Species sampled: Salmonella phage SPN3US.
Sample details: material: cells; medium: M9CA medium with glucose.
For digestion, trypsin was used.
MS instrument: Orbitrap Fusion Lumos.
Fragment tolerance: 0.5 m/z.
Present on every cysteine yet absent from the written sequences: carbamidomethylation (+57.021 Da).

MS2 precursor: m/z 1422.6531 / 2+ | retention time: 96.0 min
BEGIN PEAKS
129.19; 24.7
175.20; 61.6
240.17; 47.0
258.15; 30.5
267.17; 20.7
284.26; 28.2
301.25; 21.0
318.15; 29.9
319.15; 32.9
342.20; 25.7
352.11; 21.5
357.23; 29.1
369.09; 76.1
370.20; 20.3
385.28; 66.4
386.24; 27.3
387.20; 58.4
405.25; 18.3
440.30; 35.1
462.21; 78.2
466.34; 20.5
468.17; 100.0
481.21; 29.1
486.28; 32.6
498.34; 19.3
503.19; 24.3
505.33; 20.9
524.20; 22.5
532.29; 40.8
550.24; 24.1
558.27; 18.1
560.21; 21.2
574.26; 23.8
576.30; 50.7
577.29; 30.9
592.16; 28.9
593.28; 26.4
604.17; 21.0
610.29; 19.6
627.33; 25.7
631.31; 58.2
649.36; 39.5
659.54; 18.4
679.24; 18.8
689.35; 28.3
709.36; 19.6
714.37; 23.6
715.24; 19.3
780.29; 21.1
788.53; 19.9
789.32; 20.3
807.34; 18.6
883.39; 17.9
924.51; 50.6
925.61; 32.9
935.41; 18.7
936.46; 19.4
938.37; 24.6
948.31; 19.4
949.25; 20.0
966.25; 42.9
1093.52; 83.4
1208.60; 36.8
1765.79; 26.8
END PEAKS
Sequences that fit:
1) EQEVYMGEIPLMTDN[+0.9840]GTFVINGTER, low, 40%
2) none of these, low, 60%
Neutral mass: 2843.292 Da
Interpreted peaks: {"y1": 175.20, "y3": 405.25, "y4": 462.21, "y5": 576.30, "y6": 689.35, "y7": 788.53, "y8": 935.41, "y10": 1093.52, "y11": 1208.60, "y16": 1765.79, "y16(2+)": 883.39, "b2": 258.15, "b3": 387.20, "b4": 486.28, "b5": 649.36, "b6": 780.29, "b8": 966.25, "y5-H2O": 558.27, "b2-H2O": 240.17, "b3-H2O": 369.09, "b4-H2O": 468.17, "b5-H2O": 631.31, "b8-H2O": 948.31, "b8-NH3": 949.25, "a8": 938.37}